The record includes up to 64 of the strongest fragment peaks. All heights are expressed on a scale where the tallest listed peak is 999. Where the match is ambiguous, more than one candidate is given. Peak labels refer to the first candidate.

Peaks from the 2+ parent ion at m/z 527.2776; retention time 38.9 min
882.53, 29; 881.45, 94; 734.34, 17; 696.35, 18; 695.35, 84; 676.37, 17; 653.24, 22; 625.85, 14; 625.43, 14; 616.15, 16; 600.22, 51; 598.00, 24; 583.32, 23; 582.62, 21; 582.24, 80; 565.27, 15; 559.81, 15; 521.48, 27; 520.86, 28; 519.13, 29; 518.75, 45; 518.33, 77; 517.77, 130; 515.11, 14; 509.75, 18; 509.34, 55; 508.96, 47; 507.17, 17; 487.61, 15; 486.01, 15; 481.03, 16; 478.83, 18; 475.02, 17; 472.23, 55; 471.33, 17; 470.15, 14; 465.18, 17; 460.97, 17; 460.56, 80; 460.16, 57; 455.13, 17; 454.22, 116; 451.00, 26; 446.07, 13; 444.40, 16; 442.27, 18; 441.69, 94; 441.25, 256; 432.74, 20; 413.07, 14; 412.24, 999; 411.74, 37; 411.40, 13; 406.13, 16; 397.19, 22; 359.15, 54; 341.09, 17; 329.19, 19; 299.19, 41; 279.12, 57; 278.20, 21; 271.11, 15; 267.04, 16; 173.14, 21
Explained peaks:
- y_8 2+, 441.25
- y_5 or b_4-H2O, 454.22
- y_8, 881.45
- y_7, 695.35
- y_6, 582.24
- parent-H2O 2+, 518.33
- b_4, 472.23
- b_3, 359.15
- b_5, 600.22
- y_8 M+1, 882.53
- y_4, 397.19
- b_2, 173.14
Rank 1: TAWLQGGLAH
Estimated confidence: 0.99
PTMs: none
Molecular formula: C48H72N14O13
Explained intensity: 28%
Bond coverage: 5 of 9
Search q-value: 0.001
Source protein: Rod outer segment membrane protein 1 (Rom1, P32958)
Location: 321-330
Taxon: Mus musculus
Measured neutral mass: 1052.541 Da

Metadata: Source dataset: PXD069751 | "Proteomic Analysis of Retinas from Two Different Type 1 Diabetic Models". Taxon: Mus musculus. Digestion protease: trypsin. How were the spectra acquired? On Orbitrap Eclipse, using CID. Low-resolution MS/MS; allow 0.5 m/z on fragment masses.